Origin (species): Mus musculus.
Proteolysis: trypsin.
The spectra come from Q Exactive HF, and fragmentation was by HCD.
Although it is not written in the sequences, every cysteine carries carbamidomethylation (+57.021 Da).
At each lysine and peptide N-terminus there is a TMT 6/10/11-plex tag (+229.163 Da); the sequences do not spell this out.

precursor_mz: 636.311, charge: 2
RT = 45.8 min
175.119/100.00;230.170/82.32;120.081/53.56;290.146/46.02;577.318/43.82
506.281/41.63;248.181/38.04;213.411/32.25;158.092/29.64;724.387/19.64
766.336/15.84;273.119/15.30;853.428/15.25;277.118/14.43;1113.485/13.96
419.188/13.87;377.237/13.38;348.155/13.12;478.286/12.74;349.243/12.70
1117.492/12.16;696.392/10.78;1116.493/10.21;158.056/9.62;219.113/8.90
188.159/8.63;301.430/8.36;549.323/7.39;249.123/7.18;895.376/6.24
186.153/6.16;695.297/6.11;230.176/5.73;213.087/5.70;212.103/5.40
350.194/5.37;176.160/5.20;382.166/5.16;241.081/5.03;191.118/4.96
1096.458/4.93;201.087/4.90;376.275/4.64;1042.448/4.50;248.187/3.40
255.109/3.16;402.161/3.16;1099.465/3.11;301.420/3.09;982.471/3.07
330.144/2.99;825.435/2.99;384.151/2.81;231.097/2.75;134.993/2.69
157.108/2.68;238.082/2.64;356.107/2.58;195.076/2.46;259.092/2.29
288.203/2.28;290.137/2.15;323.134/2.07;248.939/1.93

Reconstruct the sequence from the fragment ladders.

Precursor: m/z 636.311; charge: 2+; neutral mass: 1270.607 Da.

The y ladder begins at 19.018 (water plus a proton) and is read from the C-terminus:
y1 175.119: +156.101 = R
y2 290.146: +115.027 = D
y3 419.188: +129.042 = E
y5 695.297: +276.109 = a gap (could be E + F, in either order)
y6 766.336: +71.039 = A
y7 895.376: +129.040 = E
From the last y ion to the whole peptide (MH+): 376.24 = F with the terminal +229.16

From the N-terminus, the b series, with one proton (1.007) as its origin:
b1 377.237: +376.230 = F with the terminal +229.16
b2 506.281: +129.044 = E
b3 577.318: +71.037 = A
b4 724.387: +147.069 = F
b5 853.428: +129.041 = E
b6 982.471: +129.043 = E
Last b -> MH+ - H2O (whole peptide): 271.13 = a gap (could be D + R, in either order)

Peptide matched to the spectrum: FEAFEEDR, computed mass 1270.603 Da.

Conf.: almost certain
Interpreted peaks: Imm-F at 120.081; y1-H2O at 157.108; y1-NH3 at 158.092; y1 at 175.119; internal AF-CO at 191.118; internal EA at 201.087; internal AF at 219.113; tag ion at 230.170; internal EE-CO at 231.097; internal EE-H2O at 241.081; internal FE-CO at 249.123; internal EE at 259.092; y2-NH3 at 273.119; internal FE at 277.118; y2 at 290.146; y5++ at 348.155; a1 at 349.243; b1 at 377.237; y3-NH3 at 402.161; y3 at 419.188; a2 at 478.286; b2 at 506.281; a3 at 549.323; b3 at 577.318; y5 at 695.297; a4 at 696.392; b4 at 724.387; y6 at 766.336; a5 at 825.435; b5 at 853.428; y7 at 895.376; b6 at 982.471